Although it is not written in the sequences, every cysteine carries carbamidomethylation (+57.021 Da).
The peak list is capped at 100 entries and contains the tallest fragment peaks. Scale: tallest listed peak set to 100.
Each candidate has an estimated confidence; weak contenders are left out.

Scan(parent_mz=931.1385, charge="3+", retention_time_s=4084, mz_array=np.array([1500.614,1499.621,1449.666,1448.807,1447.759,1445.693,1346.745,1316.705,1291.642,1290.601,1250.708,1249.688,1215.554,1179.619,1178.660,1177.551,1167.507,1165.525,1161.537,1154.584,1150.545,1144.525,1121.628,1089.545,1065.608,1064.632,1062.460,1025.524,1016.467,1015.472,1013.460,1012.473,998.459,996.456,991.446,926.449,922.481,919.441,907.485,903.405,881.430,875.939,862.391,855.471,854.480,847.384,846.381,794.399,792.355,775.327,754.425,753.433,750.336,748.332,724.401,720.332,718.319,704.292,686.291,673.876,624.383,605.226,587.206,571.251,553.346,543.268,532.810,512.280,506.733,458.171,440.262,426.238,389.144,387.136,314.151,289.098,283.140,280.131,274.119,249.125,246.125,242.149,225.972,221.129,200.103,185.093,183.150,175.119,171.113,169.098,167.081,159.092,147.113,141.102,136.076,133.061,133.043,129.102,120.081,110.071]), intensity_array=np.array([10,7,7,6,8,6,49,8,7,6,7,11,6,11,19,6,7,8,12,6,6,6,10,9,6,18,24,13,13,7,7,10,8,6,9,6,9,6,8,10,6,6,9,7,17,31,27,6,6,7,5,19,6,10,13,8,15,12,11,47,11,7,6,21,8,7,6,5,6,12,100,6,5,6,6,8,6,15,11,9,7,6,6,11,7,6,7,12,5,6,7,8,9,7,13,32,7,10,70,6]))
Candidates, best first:
1) SWDSEVAQLQAETPAGGPLTEALPPAR - almost certain
Elemental formula: C122H191N33O42; Precursor error: +4.0 ppm; Explained intensity: 38%; From protein: NADH dehydrogenase [ubiquinone] 1 beta subcomplex subunit 9 (ndufb9, A0A2U9CWT7); Protein's organism: Scophthalmus maximus; Measured neutral mass: 2790.394 Da
Peak annotations: 440.262 -> y4+, 1346.745 -> y14+, 673.876 -> y14++, 753.433 -> y7+, 1178.660 -> y12+, 854.480 -> y8+, 724.401 -> y15++, 1016.467 -> b9+, 175.119 -> y1+, 704.292 -> b6+, 458.171 -> b4-H2O+, 624.383 -> y6+, 274.119 -> b2+, 1249.688 -> y13+, 686.291 -> b6-H2O+, 1121.628 -> y11+, 159.092 -> immonium W, 998.459 -> b9-H2O+, 553.346 -> y5+, 605.226 -> b5+, 775.327 -> b7+, 246.125 -> a2+, 532.810 -> y10++, 587.206 -> b5-H2O+, 1144.525 -> b10+, 1215.554 -> b11+, 283.140 -> PAGG internal, 389.144 -> b3+

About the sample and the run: Taxonomy: Scophthalmus maximus. Sample details: material: liver lipid droplets; time: 48 hours post-injection; treatment: PBS injection (control). The sample was digested using trypsin. Instrument and fragmentation method: Q Exactive HF, HCD.